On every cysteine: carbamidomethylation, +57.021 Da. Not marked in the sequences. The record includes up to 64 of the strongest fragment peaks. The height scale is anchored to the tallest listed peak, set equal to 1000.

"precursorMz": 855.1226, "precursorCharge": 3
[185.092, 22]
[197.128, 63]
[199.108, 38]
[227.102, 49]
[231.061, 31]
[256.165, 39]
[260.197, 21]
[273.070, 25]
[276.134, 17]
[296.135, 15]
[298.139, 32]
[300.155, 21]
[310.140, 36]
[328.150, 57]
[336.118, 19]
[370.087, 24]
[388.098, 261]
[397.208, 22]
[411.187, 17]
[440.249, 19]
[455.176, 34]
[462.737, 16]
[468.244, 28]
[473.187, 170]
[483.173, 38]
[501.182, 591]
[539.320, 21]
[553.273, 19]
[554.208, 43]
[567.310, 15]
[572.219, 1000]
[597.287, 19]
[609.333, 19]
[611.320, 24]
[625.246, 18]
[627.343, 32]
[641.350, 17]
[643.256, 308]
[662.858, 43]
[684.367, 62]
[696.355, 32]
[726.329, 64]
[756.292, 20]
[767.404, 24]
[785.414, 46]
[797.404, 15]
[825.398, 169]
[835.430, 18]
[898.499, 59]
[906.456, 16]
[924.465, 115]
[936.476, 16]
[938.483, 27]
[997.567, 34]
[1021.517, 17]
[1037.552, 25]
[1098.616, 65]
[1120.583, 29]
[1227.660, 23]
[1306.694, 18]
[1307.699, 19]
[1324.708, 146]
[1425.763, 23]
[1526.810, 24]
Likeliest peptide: VPAEGLEEVLTTPETVLTGHTEKI
Estimated confidence: 99%
Mods: none
Monoisotopic mass: 2562.3429 Da
Intensity explained: 32%
Taxon: Homo sapiens
Assigned peaks:
| m/z | ion |
|---|---|
| 260.197 | y2 |
| 627.343 | y5 |
| 684.367 | y6 |
| 785.414 | y7 |
| 898.499 | y8 |
| 997.567 | y9 |
| 1098.616 | y10 |
| 1227.660 | y11 |
| 1324.708 | y12 |
| 662.858 | y12 2+ |
| 1425.763 | y13 |
| 1526.810 | y14 |
| 197.128 | b2 |
| 397.208 | b4 |
| 567.310 | b6 |
| 696.355 | b7 |
| 825.398 | b8 |
| 924.465 | b9 |
| 1037.552 | b10 |
| 609.333 | y5-H2O |
| 767.404 | y7-H2O |
| 1306.694 | y12-H2O |
| 906.456 | b9-H2O |
| 1120.583 | b11-H2O |
| 539.320 | a6 |
| 797.404 | a8 |
| 296.135 | TGH internal |
| 298.139 | PAE internal |
| 300.155 | EGL internal |
| 310.140 | TPE-H2O internal |
| 328.150 | TPE internal |
| 468.244 | PAEGL internal |
| 597.287 | PAEGLE internal |
| 641.350 | PETVLT internal |
| 1307.699 | y12-H2O isotope |

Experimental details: Species sampled: Homo sapiens. Experimental condition: clinical group: histologically normal; time: adult; material: monocytes; extract: basic reversed-phase peptide fractionation; method: basic reversed-phase fractionation, LTQ Orbitrap Elite; fraction: 14. Fragmentation was done with HCD.